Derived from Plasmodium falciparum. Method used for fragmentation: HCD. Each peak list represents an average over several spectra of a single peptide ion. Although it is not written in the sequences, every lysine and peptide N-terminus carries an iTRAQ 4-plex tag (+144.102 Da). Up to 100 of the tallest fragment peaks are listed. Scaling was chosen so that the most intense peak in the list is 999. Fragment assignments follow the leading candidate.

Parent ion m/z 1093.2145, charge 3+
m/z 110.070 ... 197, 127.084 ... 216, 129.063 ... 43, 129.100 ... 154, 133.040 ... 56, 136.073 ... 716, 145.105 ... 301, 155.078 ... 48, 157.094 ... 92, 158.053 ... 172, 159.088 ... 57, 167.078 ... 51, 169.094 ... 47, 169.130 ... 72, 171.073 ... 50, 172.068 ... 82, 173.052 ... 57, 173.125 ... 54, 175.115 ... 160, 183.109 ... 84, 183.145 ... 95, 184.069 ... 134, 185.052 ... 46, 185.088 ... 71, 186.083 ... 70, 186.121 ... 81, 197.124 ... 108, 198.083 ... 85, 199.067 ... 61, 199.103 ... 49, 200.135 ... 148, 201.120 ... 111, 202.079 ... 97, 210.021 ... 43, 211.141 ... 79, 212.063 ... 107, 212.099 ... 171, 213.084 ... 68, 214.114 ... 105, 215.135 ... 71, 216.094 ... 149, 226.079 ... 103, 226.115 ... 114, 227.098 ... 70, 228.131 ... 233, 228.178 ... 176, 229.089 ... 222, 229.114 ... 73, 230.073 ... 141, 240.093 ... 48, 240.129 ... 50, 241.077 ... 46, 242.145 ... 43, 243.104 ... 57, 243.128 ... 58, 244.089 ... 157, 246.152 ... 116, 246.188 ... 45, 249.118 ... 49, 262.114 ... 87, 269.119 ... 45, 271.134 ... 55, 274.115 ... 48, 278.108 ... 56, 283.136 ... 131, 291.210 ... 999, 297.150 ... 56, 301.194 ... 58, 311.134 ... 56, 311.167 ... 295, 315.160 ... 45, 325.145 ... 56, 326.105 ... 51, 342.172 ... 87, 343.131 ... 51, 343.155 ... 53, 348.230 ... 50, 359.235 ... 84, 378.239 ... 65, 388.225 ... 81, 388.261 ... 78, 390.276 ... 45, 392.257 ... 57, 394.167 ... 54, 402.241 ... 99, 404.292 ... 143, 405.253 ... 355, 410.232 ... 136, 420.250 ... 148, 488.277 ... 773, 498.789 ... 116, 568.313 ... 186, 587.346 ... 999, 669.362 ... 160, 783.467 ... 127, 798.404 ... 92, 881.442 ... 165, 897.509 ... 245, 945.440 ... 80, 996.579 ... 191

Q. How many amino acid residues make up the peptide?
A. A total of 25 residues.

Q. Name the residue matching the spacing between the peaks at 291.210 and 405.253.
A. The residue mass of asparagine (N) is 114.043, which matches the gap of 114.043.

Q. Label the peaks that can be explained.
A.
immonium Y	136.07
cleaved tag	145.11
b1	246.15
y1	291.21
int. PVN	311.17
int. NIN	342.17
int. NNN	343.13
b2	359.24
y2-NH3	388.23
y2	405.25
int. VPVN	410.23
b3	488.28
y3	568.31
b4	587.35
y4	669.36
b6	783.47
y5	798.40
y6-CH4SO	881.44
b7	897.51
y6	945.44
b8	996.58

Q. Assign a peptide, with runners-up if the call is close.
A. TLEVPVNVYFTNINENNNIM(ox)ETYNK
P(correct): 0.99

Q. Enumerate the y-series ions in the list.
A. y1, y2, y3, y4, y5 and y6.

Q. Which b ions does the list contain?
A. b1, b2, b3, b4, b6, b7 and b8.